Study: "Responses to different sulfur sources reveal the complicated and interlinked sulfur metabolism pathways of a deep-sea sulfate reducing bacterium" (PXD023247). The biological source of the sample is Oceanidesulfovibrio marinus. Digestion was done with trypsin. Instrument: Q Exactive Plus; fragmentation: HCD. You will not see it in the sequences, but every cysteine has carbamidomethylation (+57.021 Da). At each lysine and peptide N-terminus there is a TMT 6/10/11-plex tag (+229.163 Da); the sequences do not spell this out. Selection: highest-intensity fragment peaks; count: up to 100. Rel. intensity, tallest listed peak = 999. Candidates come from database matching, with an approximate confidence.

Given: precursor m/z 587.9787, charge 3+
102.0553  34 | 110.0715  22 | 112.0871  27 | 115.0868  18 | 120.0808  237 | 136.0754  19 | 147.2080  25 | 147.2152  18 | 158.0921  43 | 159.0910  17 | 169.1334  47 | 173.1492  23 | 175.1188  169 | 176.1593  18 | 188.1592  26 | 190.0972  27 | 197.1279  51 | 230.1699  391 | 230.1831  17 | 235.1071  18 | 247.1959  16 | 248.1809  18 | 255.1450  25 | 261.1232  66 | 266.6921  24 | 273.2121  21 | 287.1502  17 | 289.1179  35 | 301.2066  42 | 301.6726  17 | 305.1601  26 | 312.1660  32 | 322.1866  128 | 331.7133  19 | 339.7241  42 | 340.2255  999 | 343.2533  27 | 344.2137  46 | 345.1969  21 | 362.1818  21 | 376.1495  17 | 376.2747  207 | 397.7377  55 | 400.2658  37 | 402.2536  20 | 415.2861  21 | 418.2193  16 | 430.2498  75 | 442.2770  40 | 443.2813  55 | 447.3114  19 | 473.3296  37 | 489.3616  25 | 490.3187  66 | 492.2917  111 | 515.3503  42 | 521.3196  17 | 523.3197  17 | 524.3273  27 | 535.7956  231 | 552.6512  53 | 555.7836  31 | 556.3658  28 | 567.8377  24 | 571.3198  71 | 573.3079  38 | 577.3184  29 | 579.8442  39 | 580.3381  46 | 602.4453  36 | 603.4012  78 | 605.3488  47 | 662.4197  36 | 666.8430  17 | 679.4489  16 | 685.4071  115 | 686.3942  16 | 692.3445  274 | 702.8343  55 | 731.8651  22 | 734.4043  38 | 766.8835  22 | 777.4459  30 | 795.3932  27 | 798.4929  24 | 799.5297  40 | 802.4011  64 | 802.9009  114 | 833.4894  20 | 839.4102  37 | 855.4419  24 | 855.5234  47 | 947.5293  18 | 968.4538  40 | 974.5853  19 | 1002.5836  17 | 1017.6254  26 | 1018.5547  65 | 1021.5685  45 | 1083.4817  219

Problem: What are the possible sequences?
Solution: AEFDFEDFRK (0.99)

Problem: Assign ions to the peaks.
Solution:
376.2747	y1
266.6921	y2++
679.4489	y3
340.2255	y3++
397.7377	y4++
535.7956	y6++
666.8430	y8++
301.2066	b1
430.2498	b2
577.3184	b3
692.3445	b4
839.4102	b5
968.4538	b6
1083.4817	b7
515.3503	y2-NH3
662.4197	y3-NH3
331.7133	y3-NH3++
777.4459	y4-NH3
273.2121	a1
402.2536	a2
102.0553	imm E
112.0871	imm R-NH3
120.0808	imm F
230.1699	whole tag
Probable second peptide in the scan: NVIELGFR (2+, m/z 588.85): y1 175.1188, y2 322.1866, b2 443.2813, y4 492.2917, b3 556.3658, b4 685.4071, b5 798.4929, y7 833.4894, b7 1002.5836